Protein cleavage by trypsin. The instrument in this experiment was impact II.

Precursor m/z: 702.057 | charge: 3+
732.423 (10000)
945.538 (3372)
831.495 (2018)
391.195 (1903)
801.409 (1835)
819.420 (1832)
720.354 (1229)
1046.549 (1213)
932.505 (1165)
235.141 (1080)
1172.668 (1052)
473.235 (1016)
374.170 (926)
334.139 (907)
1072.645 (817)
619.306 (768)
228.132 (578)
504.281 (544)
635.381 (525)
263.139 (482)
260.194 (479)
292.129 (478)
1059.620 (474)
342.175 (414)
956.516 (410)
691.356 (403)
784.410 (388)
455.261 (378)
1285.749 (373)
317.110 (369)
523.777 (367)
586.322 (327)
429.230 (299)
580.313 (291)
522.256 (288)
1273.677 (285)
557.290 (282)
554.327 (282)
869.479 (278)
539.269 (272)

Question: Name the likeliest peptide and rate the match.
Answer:
1. VYQIDTVINLNVPFEVIK (prob. 99%)

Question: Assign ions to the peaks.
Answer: int(IN) (228.132), a2 (235.141), y2 (260.194), b2 (263.139), int(YQ) (292.129), int(NLN) (342.175), b3-NH3 (374.170), b3 (391.195), int(IDTV) (429.230), int(INLN) (455.261), int(VPFE) (473.235), b4 (504.281), int(PFEVI) (586.322), b5 (619.306), y5 (635.381), b6 (720.354), y6 (732.423), b7-H2O (801.409), b7 (819.420), y7 (831.495), b8 (932.505), y8 (945.538), b9 (1046.549), y10 (1172.668), b11 (1273.677), y11 (1285.749)

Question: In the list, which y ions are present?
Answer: y2, y5, y6, y7, y8, y10 and y11.

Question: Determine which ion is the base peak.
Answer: The ion y6 accounts for m/z 732.423: the last 6 residues (PFEVIK), charge 1+.